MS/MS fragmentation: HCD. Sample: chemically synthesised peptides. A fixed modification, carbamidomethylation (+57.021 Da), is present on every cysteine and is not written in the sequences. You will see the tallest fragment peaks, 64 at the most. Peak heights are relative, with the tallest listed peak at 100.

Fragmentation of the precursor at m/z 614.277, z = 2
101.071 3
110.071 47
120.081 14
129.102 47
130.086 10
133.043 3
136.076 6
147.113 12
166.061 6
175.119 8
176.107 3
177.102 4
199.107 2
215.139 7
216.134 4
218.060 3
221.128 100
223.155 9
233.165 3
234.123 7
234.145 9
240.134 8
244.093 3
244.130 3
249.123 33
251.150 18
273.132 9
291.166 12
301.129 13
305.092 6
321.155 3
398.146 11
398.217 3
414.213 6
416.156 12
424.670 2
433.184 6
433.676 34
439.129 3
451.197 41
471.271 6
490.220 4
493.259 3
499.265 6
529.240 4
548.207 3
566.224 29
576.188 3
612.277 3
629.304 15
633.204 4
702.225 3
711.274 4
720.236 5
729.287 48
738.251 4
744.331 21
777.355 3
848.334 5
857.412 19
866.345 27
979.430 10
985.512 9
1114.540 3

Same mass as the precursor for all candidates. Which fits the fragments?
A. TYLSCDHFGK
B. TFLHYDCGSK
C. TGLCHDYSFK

Answer: B
How many b and y ions match? 1 for A, 13 for B and 1 for C.

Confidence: very strong
Explained peaks:
ion	m/z
y(1)	147.113
y(2)	234.145
y(3)	291.166
y(4)	451.197
y(5)	566.224
y(6)	729.287
y(7)	866.345
y(7)^2	433.676
y(8)	979.430
y(8)^2	490.220
b(2)	249.123
b(4)	499.265
b(6)	777.355
y(1)-H2O	129.102
y(1)-NH3	130.086
y(2)-H2O	216.134
y(4)-H2O	433.184
y(5)-H2O	548.207
y(6)-H2O	711.274
y(7)-H2O	848.334
y(7)-H2O^2	424.670
a(2)	221.128
a(4)	471.271
internal-CG	218.060
internal-LH-CO	223.155
internal-LH	251.150
internal-HY-CO	273.132
internal-HY	301.129
internal-CGS	305.092
internal-FLH	398.217
internal-LHY	414.213
internal-HYD	416.156
internal-YDC	439.129
internal-LHYD	529.240
internal-HYDC	576.188
H immonium	110.071
F immonium	120.081
C(cam) immonium	133.043
Y immonium	136.076